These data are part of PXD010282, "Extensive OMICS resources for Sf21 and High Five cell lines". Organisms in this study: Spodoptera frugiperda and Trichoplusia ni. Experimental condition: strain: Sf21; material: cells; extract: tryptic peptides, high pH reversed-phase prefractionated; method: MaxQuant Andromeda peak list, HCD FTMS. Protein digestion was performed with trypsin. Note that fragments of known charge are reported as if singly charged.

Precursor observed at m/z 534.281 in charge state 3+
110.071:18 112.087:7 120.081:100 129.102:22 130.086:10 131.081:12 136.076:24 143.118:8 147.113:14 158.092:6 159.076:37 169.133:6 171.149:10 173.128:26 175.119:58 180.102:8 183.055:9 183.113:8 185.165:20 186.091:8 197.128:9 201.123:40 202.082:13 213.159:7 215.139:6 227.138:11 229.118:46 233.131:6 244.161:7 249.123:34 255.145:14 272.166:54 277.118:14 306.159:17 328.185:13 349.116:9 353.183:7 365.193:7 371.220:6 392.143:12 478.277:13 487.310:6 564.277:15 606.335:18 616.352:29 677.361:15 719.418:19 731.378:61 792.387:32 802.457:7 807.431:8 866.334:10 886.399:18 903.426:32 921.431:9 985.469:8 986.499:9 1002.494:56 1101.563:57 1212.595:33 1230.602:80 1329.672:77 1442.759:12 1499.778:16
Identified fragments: 112.09 [imm R-NH3] | 131.08 [a2] | 158.09 [y1-NH3] | 159.08 [b2] | 175.12 [y1] | 185.17 [internal-LV-CO] | 201.12 [internal-VE-CO] | 213.16 [internal-LV] | 229.12 [internal-VE] | 244.16 [y4++] | 328.19 [internal-VEV] | 487.31 [y4] | 616.35 [y5] | 731.38 [y6] | 886.40 [y8-NH3] | 903.43 [y8] | 1002.49 [y9] | 1101.56 [y10] | 1212.60 [y11-H2O] | 1230.60 [y11] | 1329.67 [y12] | 1442.76 [y13] | 1499.78 [y14]
Best hit: TGLVEVVGDDEVGRR
Confidence: 0.99
Mods: none
Molecular formula: C66H113N21O25
Monoisotopic mass: 1599.8216 Da
Cleavages seen: 11 of 14
Precursor neutral mass: 1599.821 Da
Residues whose order the peaks leave open: G8-D9, V12-R14